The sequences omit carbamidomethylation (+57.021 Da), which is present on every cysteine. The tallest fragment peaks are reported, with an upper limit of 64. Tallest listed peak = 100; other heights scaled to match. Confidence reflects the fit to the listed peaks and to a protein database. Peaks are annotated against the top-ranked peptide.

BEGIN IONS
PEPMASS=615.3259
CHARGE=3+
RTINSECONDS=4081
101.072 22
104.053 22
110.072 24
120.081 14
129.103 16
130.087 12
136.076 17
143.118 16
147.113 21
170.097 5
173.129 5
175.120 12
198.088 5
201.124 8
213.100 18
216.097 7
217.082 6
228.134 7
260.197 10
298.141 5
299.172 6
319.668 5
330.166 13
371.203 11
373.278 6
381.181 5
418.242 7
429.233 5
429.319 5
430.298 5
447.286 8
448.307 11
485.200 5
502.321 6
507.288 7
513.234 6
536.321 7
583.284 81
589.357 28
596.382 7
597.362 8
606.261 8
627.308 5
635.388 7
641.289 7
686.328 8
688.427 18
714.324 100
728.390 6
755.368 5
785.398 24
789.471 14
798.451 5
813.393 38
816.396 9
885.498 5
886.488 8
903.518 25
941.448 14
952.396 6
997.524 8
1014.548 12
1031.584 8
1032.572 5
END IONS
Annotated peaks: 714.324: b_6+, 583.284: b_5+, 813.393: b_7+, 589.357: y_5+, 903.518: y_8+, 785.398: a_7+, 101.072: immonium Q, 104.053: immonium M, 147.113: y_1+, 688.427: y_6+, 129.103: y_1-H2O+, 789.471: y_7+, 941.448: b_8+, 330.166: SEL internal, 1014.548: y_9-NH3+, 130.087: y_1-NH3+, 371.203: b_3+, 260.197: y_2+, 886.488: y_8-NH3+, 1031.584: y_9+, 686.328: a_6+, 201.124: TV internal, 507.288: y_9-H2O++, 228.134: VQ internal, 216.097: NT internal, 373.278: y_3+, 217.082: SE internal, 502.321: y_4+, 728.390: y_13-H2O++, 429.233: VSEL internal, 173.129: TV-CO internal, 885.498: y_8-H2O+, 198.088: NT-H2O internal
Shortlist: {"VRDPDMVQNTVSELIK": "99%"}
Chemical formula: C78H134N22O27S
Theoretical neutral mass: 1842.9509 Da
Error: +2.7 ppm
Bonds covered: 12 of 15
Protein's organism: Homo sapiens
Order not shown by the fragments: V1-D3, P4-D5

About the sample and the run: The sample is from Homo sapiens. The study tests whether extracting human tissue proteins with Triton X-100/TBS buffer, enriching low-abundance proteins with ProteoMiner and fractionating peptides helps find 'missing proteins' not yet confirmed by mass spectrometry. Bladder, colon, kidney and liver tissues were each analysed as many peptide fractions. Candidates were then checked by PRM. The sample: material: liver tissue; method: LC-MS/MS, Q Exactive HF. Fragmentation type: HCD.